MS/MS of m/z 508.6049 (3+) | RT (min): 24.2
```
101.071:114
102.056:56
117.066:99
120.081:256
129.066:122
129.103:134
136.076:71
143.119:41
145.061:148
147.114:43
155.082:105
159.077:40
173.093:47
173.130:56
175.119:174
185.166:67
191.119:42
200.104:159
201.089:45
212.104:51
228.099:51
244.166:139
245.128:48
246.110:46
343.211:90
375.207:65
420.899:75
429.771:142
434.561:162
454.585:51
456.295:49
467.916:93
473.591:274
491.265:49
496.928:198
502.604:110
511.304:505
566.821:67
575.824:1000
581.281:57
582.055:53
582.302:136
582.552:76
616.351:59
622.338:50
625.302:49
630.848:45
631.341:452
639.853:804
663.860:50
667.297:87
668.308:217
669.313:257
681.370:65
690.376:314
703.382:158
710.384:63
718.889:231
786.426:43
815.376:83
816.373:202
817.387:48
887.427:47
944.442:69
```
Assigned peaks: y1 +R = 175.119, y3 +PA = 343.211, y4 +I = 456.295, y7 2+ +FVR = 429.771, y8 2+ +Y = 511.304, y9 2+ +E = 575.824, y10 2+ +Q = 639.853, y11 2+ +T = 690.376, y12 2+ +G = 718.889, b2 +SG = 145.061, b3 +T = 246.110, y9-H2O 2+ = 566.821, y10-H2O 2+ = 630.848, y10-NH3 2+ = 631.341, y11-H2O 2+ = 681.370, b3-H2O = 228.099, b10-H2O 2+ = 582.302, a2 = 117.066, p-H2O 3+ = 502.604, int. GT = 159.077, imm(Q) = 101.071, imm(E) = 102.056, imm(F) = 120.081, imm(Y) = 136.076
Candidates:
- SGTQEYFVRIPAR | very high
Monoisotopic mass: 1522.7892 Da | Mass error: +2.4 ppm | Matched intensity: 58% | Protein: Hydrophobic/amphiphilic exporter-1, HAE1 family (SAMN02745219_00720, A0A1M6CQV4) | Stretches of unproven order: F7-R9, P11-A12

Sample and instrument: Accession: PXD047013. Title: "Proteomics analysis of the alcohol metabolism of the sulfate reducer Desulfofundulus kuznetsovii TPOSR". Sample origin: Desulfofundulus sp. TPOSR. Recorded for this sample: strain: TPOSR (DSM 110707); genome: GCF_011393055.1; material: cells; treatment: lactate (20 mM) as electron donor; time: mid-exponential phase. The proteins underwent trypsin digestion. Fragmentation: HCD; instrument: Orbitrap Exploris 480.